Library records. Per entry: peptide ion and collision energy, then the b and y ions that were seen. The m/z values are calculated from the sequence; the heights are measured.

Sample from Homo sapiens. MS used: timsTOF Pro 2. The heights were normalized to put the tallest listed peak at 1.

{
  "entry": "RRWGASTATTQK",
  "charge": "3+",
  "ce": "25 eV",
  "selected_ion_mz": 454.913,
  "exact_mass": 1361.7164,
  "peakList": [[278.659,0.82,"b4(2+)"],[313.210,0.40,"b2"],[404.214,0.78,"y8(2+)"],[408.217,0.49,"b7(2+)"],[443.736,0.74,"b8(2+)"],[477.267,0.32,"y4"],[494.260,0.42,"b9(2+)"],[544.783,1.00,"b10(2+)"],[608.813,0.57,"b11(2+)"],[627.347,0.66,"b5"],[886.464,0.30,"b8"],[987.512,0.06,"b9"]]
}

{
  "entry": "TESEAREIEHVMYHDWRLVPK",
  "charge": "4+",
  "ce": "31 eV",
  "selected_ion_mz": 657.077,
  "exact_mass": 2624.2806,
  "peakList": [[318.130,0.58,"b3"],[399.753,1.00,"y6(2+)"],[591.773,0.75,"b10(2+)"],[641.307,0.87,"b11(2+)"],[672.848,0.38,"y10(2+)"],[722.382,0.59,"y11(2+)"],[790.911,0.78,"y12(2+)"],[798.498,0.63,"y6"],[803.353,0.54,"b7"],[911.975,0.83,"y14(2+)"],[913.525,0.73,"y7"],[914.402,0.61,"b15(2+)"],[916.437,0.60,"b8"],[1045.480,0.60,"b9"],[1050.584,0.45,"y8"],[1182.539,0.67,"b10"],[1344.688,0.70,"y10"]]
}

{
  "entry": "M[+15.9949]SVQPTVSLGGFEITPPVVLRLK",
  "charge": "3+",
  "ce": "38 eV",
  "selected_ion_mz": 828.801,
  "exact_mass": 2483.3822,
  "peakList": [[235.075,0.29,"b2"],[334.143,0.78,"b3"],[364.263,0.03,"y6(2+)"],[416.298,0.38,"y3"],[461.316,0.78,"y8(2+)"],[462.202,0.80,"b4"],[511.840,0.39,"y9(2+)"],[529.382,0.31,"y4"],[559.254,0.13,"b5"],[628.450,0.25,"y5"],[632.903,0.34,"y11(2+)"],[660.302,0.03,"b6"],[706.437,0.21,"y12(2+)"],[727.519,0.13,"y6"],[759.371,0.61,"b7"],[763.459,0.35,"y14(2+)"],[820.001,0.37,"y15(2+)"],[824.572,0.29,"y7"],[846.403,0.17,"b8"],[863.517,0.52,"y16(2+)"],[913.051,0.27,"y17(2+)"],[921.624,0.37,"y8"],[959.487,0.29,"b9"],[963.575,0.22,"y18(2+)"],[1012.101,1.00,"y19(2+)"],[1016.508,0.46,"b10"],[1022.672,0.30,"y9"],[1073.530,0.39,"b11"],[1076.130,0.61,"y20(2+)"],[1125.665,0.31,"y21(2+)"],[1135.756,0.19,"y10"],[1169.181,0.38,"y22(2+)"],[1220.598,0.13,"b12"],[1264.799,0.04,"y11"],[1349.641,0.37,"b13"],[1525.910,0.28,"y14"],[1563.772,0.14,"b15"]]
}

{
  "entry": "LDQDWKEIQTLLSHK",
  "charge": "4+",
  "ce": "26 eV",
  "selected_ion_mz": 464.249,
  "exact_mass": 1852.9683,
  "peakList": [[284.172,0.91,"y2"],[357.177,0.79,"b3"],[371.204,1.00,"y3"],[458.214,0.80,"b7(2+)"],[484.288,0.47,"y4"],[597.372,0.68,"y5"],[629.309,0.90,"b10(2+)"],[698.420,0.43,"y6"],[749.407,0.58,"y12(2+)"],[786.378,0.59,"b6"],[813.436,0.69,"y13(2+)"],[915.421,0.37,"b7"],[1028.505,0.44,"b8"],[1156.563,0.49,"b9"],[1196.700,0.43,"y10"]]
}

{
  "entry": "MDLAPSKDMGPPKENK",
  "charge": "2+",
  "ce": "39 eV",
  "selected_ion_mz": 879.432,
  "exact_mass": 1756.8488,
  "peakList": [[360.159,0.56,"b3"],[390.198,0.50,"y3"],[431.196,1.00,"b4"],[858.403,0.76,"b8"],[900.461,0.51,"y8"],[989.443,0.57,"b9"],[1015.488,0.24,"y9"],[1046.464,0.22,"b10"],[1327.667,0.47,"y12"]]
}

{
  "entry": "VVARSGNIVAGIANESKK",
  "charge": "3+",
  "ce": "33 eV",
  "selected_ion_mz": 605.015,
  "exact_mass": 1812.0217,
  "peakList": [[338.685,0.05,"y6(2+)"],[342.693,0.06,"b7(2+)"],[362.240,0.05,"y3"],[395.227,0.07,"y7(2+)"],[399.235,0.17,"b8(2+)"],[423.738,0.11,"y8(2+)"],[426.282,0.02,"b4"],[448.769,0.11,"b9(2+)"],[459.256,0.19,"y9(2+)"],[484.288,0.10,"b10(2+)"],[491.282,0.05,"y4"],[508.790,0.05,"y10(2+)"],[512.799,0.06,"b11(2+)"],[513.314,0.02,"b5"],[565.332,0.07,"y11(2+)"],[569.341,0.07,"b12(2+)"],[570.336,0.06,"b6"],[604.859,0.08,"b13(2+)"],[605.325,0.13,"y5"],[661.881,0.04,"b14(2+)"],[676.362,0.36,"y6"],[684.379,1.00,"b7"],[772.431,0.07,"y15(2+)"],[789.446,0.10,"y7"],[797.463,0.34,"b8"],[807.950,0.06,"y16(2+)"],[846.468,0.28,"y8"],[857.484,0.05,"y17(2+)"],[896.531,0.13,"b9"],[917.505,0.46,"y9"],[967.568,0.03,"b10"],[1016.573,0.12,"y10"],[1024.590,0.03,"b11"],[1129.658,0.05,"y11"],[1137.674,0.03,"b12"]]
}